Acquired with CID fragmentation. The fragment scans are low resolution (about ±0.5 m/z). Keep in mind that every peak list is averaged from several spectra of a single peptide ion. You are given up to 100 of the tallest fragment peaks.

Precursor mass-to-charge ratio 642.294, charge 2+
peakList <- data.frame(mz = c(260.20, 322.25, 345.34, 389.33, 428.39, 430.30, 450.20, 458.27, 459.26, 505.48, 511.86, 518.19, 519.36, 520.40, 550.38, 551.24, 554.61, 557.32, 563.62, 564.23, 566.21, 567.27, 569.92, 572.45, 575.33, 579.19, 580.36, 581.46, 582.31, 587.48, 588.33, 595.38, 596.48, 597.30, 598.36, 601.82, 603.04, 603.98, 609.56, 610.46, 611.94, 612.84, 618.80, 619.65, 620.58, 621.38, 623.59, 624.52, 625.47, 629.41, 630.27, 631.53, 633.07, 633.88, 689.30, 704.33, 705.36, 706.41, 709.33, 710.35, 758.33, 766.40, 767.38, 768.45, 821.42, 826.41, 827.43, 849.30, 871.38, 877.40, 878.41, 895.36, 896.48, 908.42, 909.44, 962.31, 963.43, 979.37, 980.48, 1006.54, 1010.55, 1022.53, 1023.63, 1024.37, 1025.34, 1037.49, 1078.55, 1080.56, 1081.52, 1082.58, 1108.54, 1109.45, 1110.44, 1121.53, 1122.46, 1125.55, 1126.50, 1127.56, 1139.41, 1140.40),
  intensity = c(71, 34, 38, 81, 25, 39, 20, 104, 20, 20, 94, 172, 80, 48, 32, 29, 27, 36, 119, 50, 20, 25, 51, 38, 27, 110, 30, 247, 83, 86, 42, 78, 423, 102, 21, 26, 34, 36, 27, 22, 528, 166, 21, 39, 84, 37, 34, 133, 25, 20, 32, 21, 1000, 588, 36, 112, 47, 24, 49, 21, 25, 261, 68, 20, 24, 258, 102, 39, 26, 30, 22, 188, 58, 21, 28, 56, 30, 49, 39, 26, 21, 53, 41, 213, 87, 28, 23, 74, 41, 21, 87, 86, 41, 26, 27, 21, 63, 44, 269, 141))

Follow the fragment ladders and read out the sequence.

A neutral mass of 1282.573 Da follows from the precursor at m/z 642.294 with charge 2+.

y ions, from the C-terminus, starting at water plus a proton (19.018):
y2 322.25: +303.23 = a gap, perhaps F + R, or M(+15.99) + R
y(n) 709.33: +387.08 = a gap, perhaps D + K(+144.10)
y(n) 766.40: +57.07 = G
y(n) 895.36: +128.96 = E
y(n) 1024.37: +129.01 = E
Step from the final y ion to the whole peptide (MH+): 259.21 = D with the terminal +144.10

b ions: N-terminus first, starting mass one proton (1.007):
b1 260.20: +259.19 = D with the terminal +144.10
b2 389.33: +129.13 = E
b3 518.19: +128.86 = E
b4 575.33: +57.14 = G
b5 689.30: +113.97 = N
b(n) 849.30: +160.00 = a gap, perhaps C + G
b(n) 962.31: +113.01 = L/I
b(n) 1109.45: +147.14 = F
MH+ minus water minus the last b ion: 156.12 = R

Result: [+144.1021]-DEEGN<gap 160.00>LFR, incomplete where a mass is shown. L is written for L/I.

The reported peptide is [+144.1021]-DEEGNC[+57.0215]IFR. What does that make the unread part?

160.00 = C[+57.0215] (calculated 160.031)
Total: 1282.573 Da calculated, 1282.573 Da from the precursor.

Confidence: 99%
Peak annotations:
- y2 +FR, 322.25
- y5 +NC[+57.0215]I, 709.33
- y6 +G, 766.40
- y7 +E, 895.36
- y8 +E, 1024.37
- b1 +[+144.1021]-D, 260.20
- b2 +E, 389.33
- b3 +E, 518.19
- b4 +G, 575.33
- b5 +N, 689.30
- b6 +C[+57.0215], 849.30
- b7 +I, 962.31
- b8 +F, 1109.45
- y7-18, 877.40
- precursor-18(2+), 633.07
- b3 isotope, 519.36
- y5 isotope, 710.35
- y6 isotope, 767.38
- y7 isotope, 896.48
- b7 isotope, 963.43
- y8 isotope, 1025.34
- b8 isotope, 1110.44